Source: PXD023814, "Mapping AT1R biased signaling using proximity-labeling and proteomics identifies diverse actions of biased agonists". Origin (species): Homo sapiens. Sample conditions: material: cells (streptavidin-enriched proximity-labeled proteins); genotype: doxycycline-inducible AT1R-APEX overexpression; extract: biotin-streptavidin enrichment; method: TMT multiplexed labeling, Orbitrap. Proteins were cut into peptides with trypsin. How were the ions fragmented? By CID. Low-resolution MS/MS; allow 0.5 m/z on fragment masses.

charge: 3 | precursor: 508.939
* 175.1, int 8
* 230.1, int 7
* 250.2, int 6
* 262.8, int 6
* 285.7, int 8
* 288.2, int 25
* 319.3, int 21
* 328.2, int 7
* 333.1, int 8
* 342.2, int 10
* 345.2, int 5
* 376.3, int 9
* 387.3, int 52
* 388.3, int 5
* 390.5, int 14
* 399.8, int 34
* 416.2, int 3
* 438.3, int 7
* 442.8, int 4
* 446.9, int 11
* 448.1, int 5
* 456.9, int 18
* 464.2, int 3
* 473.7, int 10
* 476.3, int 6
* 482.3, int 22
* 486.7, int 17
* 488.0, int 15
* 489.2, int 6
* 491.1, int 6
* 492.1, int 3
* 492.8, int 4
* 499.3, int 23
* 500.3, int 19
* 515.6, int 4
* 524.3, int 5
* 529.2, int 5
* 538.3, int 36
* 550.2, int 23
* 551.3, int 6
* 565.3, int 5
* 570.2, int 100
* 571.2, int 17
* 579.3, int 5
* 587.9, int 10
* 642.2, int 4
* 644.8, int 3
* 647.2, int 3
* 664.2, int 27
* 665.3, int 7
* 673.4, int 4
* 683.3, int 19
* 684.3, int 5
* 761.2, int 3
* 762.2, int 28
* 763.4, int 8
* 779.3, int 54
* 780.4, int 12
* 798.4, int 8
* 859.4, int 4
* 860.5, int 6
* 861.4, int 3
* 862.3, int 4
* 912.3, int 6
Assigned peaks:
376.3  y1
482.3  b7++
538.3  y8++
762.2  b5
860.5  y6
861.4  y6 iso1
Suggested sequence: (+229.16)-YGTNPSNGEK(+229.16), probability 0.90
Share of listed intensity explained: 13%; Backbone bonds with an ion: 5 of 9; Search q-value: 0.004; Source protein: RING-type E3 ubiquitin-protein ligase PPIL2 (PPIL2, Q13356); Location: 73-82; Organism: Homo sapiens; Order taken from the database: Y1-G2, T3-N4, S6-N7, G8-E9